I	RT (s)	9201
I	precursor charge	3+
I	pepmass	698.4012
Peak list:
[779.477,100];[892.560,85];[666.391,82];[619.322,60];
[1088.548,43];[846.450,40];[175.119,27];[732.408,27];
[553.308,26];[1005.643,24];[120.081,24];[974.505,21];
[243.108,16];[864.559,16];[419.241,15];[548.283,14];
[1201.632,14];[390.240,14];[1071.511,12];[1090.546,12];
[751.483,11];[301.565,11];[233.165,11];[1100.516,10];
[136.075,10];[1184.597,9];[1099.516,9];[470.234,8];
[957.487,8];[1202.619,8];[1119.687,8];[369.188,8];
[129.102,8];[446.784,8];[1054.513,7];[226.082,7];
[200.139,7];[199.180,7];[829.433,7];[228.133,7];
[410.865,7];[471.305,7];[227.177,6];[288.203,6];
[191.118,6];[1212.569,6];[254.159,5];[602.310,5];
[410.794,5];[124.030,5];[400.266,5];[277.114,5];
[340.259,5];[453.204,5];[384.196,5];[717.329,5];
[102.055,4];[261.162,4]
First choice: unassigned
Observed mass: 2092.182 Da

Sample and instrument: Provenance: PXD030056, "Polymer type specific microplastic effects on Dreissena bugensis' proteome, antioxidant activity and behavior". Sample species: Dreissena rostriformis bugensis. The proteins underwent trypsin digestion. Instrument of acquisition: Q Exactive HF-X.